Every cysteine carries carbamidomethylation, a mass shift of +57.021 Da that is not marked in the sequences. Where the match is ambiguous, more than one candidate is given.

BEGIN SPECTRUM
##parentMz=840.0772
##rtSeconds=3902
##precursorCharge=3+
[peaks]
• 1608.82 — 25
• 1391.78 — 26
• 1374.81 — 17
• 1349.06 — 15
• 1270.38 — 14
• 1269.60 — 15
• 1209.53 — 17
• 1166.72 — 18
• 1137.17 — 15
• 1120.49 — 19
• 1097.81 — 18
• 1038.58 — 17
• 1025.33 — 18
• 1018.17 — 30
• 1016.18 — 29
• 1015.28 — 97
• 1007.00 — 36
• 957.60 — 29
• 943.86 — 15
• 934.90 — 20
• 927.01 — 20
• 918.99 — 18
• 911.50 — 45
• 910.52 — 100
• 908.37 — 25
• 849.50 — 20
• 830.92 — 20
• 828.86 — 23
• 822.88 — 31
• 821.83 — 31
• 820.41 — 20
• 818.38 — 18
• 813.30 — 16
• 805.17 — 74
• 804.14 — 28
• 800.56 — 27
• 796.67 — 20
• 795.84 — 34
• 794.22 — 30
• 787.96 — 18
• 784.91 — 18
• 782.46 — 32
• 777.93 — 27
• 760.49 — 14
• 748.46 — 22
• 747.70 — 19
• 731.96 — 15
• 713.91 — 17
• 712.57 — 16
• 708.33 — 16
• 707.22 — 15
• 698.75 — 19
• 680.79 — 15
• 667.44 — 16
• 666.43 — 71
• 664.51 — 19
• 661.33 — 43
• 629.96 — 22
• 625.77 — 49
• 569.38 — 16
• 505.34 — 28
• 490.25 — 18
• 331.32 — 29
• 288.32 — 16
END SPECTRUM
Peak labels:
- y5, 569.38
- y6, 666.43
- y7, 813.30
- y8, 910.52
- y9, 1038.58
- y11++, 625.77
- y18++, 1015.28
- b4, 490.25
- b7, 849.50
- b11, 1269.60
- b14, 1608.82
- b14++, 805.17
- b16++, 927.01
- y17-H2O++, 957.60
- b14-H2O++ or y21-H2O+++, 795.84
- y6 M+1, 667.44
- y8 M+1, 911.50
Sequence: DMDQPYVHAPDPNQPFPPLPSR (fairly confident, 90%)
Modifications: none
Chemical formula: C113H164N30O34S
Calculated mass: 2517.1747 Da
Precursor mass error: +13.9 ppm
Matched intensity: 39%
Bonds covered: 8 of 21
Observed mass: 2517.210 Da
Order not shown by the fragments: D1-Q4, P5-V7, H8-D11, P12-N13, P18-R22

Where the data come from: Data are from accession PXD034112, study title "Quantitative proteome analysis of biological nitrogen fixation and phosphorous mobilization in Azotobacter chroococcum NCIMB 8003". Recorded for this sample: organism: Azotobacter chroococcum; strain: NCIMB 8003; material: cells. Proteins were digested with trypsin. The instrument in this experiment was Orbitrap Fusion; ions were fragmented by CID. Fragment tolerance: 0.5 m/z.